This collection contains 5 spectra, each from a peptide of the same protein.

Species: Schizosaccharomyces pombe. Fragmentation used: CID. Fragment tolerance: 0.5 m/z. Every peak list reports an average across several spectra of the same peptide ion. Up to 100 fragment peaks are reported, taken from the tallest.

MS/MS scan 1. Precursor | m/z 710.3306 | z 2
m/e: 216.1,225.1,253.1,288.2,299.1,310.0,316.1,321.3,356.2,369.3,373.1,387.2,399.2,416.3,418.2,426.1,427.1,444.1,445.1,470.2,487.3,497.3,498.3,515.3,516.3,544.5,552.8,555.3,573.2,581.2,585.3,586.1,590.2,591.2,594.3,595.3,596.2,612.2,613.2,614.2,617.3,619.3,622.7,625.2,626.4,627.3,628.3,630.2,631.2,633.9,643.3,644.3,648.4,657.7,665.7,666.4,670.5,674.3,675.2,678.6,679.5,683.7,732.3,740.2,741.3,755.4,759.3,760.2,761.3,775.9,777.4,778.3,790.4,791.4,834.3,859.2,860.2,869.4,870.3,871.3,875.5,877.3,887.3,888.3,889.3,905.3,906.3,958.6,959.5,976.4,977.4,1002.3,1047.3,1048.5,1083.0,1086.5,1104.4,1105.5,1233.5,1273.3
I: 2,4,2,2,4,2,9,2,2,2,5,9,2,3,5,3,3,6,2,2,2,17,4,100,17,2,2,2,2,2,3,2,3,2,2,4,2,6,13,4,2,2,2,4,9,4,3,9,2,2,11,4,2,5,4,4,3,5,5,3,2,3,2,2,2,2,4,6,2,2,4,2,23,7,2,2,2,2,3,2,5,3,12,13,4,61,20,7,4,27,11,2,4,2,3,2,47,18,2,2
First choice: WEGAADFQPPSSK
ID confidence: 0.99
Competing matches: none
Matched peaks:
y(4) 418.2
y(5) 515.3
y(6) 643.3
y(7) 790.4
y(9) 976.4
y(11) 1104.4
y(12) 1233.5
b(2) 316.1
b(3) 373.1
b(4) 444.1
b(6) 630.2
b(7) 777.4
b(9) 1002.3
y(2)-H2O 216.1
y(6)-H2O 625.2
y(11)-H2O 1086.5
b(4)-H2O 426.1
b(6)-H2O 612.2
b(6)-NH3 613.2
b(7)-H2O 759.3
b(8)-H2O 887.3
b(8)-NH3 888.3
a(8) 877.3
y(7)-H2O(2+) or y(7)-NH3(2+) 387.2
y(5)-H2O or b(5)-H2O 497.3
y(8) or b(8) 905.3
b(4) isotope 445.1
y(5) isotope 516.3
b(6)-NH3 isotope 614.2
b(6) isotope 631.2
y(6) isotope 644.3
b(7) isotope 778.3
y(7) isotope 791.4
b(8)-NH3 isotope 889.3
y(9) isotope 977.4
y(11) isotope 1105.5

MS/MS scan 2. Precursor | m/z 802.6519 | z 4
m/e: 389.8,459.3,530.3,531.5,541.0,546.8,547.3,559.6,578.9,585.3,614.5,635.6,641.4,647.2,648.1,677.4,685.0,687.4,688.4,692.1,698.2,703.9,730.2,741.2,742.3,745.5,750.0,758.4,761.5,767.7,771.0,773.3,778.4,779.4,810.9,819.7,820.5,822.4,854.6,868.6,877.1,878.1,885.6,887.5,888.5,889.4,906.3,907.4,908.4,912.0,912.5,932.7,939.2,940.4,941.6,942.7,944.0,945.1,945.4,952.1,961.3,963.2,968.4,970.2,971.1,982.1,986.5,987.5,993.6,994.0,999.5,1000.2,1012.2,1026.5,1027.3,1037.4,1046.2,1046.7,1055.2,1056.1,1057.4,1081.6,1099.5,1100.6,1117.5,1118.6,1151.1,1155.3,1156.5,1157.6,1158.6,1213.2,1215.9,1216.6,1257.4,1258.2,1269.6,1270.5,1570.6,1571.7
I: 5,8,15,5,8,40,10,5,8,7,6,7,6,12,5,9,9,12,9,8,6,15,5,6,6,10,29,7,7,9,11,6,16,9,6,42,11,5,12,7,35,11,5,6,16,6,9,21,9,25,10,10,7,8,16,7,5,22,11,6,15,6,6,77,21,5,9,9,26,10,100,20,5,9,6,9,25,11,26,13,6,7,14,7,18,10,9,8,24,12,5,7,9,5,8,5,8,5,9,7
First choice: VIYVATHDSIGLGEDGPTHQPIETFAHFR
ID confidence: 0.99
Competing matches: none
Matched peaks:
y(3) 459.3
y(4) 530.3
y(5) 677.4
y(6) 778.4
y(6)(2+) 389.8
y(7) 907.4
y(9) 1117.5
y(14)(2+) 819.7
y(14)(3+) 546.8
y(15)(2+) 877.1
y(16)(2+) 941.6
y(17)(2+) 970.2
y(18)(2+) 1026.5
y(19)(2+) 1055.2
y(19)(3+) 703.9
y(25)(3+) 912.0
y(26)(3+) 945.1
y(27)(3+) 999.5
b(9) 986.5
b(10) 1099.5
b(11) 1156.5
b(12) 1269.6
b(15) 1570.6
b(19)(2+) 982.1
b(22)(2+) 1151.1
b(23)(2+) 1215.9
b(9)-H2O 968.4
b(10)-H2O 1081.6
y(17)(3+) or b(6) 647.2
b(20)(2+) or y(19)-H2O(2+) 1046.2
y(6) isotope 779.4
y(7) isotope 908.4
y(9) isotope 1118.6
b(11) isotope 1157.6
b(12) isotope 1270.5
b(15) isotope 1571.7

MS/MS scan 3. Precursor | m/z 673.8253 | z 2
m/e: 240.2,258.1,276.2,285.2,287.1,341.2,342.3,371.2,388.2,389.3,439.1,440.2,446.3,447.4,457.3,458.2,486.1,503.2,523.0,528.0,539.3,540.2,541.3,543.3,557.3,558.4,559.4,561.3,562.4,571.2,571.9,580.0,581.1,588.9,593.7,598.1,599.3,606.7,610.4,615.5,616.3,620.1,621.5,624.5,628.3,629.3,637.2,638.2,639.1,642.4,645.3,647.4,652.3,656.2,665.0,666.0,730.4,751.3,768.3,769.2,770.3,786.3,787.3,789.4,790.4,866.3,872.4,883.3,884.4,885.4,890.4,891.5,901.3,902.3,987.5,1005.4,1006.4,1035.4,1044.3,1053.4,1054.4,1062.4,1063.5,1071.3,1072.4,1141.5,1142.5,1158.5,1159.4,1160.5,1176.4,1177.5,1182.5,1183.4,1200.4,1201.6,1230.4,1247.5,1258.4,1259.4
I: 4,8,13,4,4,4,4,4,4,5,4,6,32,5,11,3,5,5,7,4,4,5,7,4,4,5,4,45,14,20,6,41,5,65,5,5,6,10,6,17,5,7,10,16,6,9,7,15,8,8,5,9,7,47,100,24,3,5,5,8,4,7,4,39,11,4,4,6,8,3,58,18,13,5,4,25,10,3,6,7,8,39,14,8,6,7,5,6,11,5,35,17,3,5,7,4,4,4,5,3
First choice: VANGDTDLDGIEK
ID confidence: 0.99
Competing matches: none
Matched peaks:
y(2) 276.2
y(3) 389.3
y(4) 446.3
y(5) 561.3
y(7) 789.4
y(8) 890.4
y(9) 1005.4
y(10) 1062.4
y(11) 1176.4
y(11)(2+) 588.9
y(12) 1247.5
y(12)(2+) 624.5
b(3) 285.2
b(4) 342.3
b(5) 457.3
b(8) 786.3
b(9) 901.3
b(11) 1071.3
b(12) 1200.4
y(2)-H2O 258.1
y(3)-H2O 371.2
y(5)-H2O 543.3
y(8)-H2O 872.4
y(9)-H2O 987.5
y(11)-H2O 1158.5
y(11)-NH3 1159.4
y(12)-H2O(2+) 615.5
b(5)-H2O 439.1
b(5)-NH3 440.2
b(6)-H2O 540.2
b(6)-NH3 541.3
b(8)-H2O 768.3
b(8)-NH3 769.2
b(9)-H2O 883.3
b(9)-NH3 884.4
b(11)-H2O 1053.4
b(11)-NH3 1054.4
b(12)-H2O 1182.5
b(12)-NH3 1183.4
p-H2O(2+) 665.0
y(4) isotope 447.4
b(5) isotope 458.2
y(5) isotope 562.4
b(8)-NH3 isotope 770.3
b(8) isotope 787.3
y(7) isotope 790.4
b(9)-NH3 isotope 885.4
y(8) isotope 891.5
b(9) isotope 902.3
y(9) isotope 1006.4
y(10) isotope 1063.5
b(11) isotope 1072.4
y(11)-NH3 isotope 1160.5
y(11) isotope 1177.5
b(12) isotope 1201.6

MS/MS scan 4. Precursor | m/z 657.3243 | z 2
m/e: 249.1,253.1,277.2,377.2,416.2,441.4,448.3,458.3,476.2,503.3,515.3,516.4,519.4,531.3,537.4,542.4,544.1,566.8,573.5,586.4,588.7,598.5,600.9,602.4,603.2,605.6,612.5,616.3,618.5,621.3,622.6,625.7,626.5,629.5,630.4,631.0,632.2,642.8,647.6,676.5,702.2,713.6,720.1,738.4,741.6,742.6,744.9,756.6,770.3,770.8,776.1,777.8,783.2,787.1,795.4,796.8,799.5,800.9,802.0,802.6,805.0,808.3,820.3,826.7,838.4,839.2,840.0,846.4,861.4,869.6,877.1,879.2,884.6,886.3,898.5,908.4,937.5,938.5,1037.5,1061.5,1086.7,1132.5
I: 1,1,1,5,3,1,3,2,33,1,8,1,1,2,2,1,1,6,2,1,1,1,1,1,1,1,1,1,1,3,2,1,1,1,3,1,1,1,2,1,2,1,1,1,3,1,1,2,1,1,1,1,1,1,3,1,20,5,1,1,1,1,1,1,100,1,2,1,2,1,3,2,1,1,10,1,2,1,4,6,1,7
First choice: TFQVPPEVYAY
ID confidence: 0.99
Competing matches: none
Matched peaks:
y(3) 416.2
y(4) 515.3
y(7) 838.4
y(8) 937.5
b(3) 377.2
b(4) 476.2
b(7) 799.5
b(8) 898.5
b(9) 1061.5
b(10) 1132.5
b(4)-H2O 458.3
a(4) 448.3
y(4) isotope 516.4
y(8) isotope 938.5

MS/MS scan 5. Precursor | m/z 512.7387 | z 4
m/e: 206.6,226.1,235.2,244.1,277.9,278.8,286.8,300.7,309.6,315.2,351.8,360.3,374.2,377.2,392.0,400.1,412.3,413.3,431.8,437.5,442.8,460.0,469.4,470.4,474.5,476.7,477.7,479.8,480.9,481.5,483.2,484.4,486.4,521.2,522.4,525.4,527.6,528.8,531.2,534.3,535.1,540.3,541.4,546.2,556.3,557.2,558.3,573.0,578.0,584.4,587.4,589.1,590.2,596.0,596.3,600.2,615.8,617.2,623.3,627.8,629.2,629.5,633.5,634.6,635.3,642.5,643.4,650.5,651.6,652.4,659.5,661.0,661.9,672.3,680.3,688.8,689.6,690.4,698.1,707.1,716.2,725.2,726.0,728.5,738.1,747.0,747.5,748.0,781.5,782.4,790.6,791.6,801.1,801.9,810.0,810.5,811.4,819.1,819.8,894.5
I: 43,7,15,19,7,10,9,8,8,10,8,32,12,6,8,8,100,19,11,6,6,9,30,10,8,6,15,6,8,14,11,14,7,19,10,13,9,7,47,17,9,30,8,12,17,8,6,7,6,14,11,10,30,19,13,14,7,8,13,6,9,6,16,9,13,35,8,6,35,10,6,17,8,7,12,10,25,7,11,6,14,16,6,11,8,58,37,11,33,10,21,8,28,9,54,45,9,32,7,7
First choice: YVHEAFGMHTFGDSGPAPK
ID confidence: 0.99
Competing matches: none
Matched peaks:
y(2) 244.1
y(3) 315.2
y(4) 412.3
y(4)(2+) 206.6
y(5) 469.4
y(6) 556.3
y(8) 728.5
y(13)(2+) 651.6
y(14)(2+) 725.2
b(3) 400.1
b(5) 600.2
b(5)(2+) 300.7
b(6)(2+) 374.2
b(10)(2+) 587.4
b(11)(2+) 661.0
b(12)(2+) 689.6
b(13)(2+) 747.0
b(14)(2+) 790.6
b(15)(2+) 819.1
b(14)-H2O(2+) 781.5
b(15)-H2O(2+) 810.0
a(2) or y(5)(2+) 235.2
y(4) isotope 413.3
y(5) isotope 470.4

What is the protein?
Probable transketolase (SPBC2G5.05, Q9URM2).

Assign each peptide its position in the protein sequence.
VANGDTDLDGIEK (222-234), TFQVPPEVYAY (291-301), WEGAADFQPPSSK (395-407), VIYVATHDSIGLGEDGPTHQPIETFAHFR (466-494), YVHEAFGMHTFGDSGPAPK (630-648).

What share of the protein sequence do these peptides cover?
The covered part amounts to 85 of 685 residues (12%).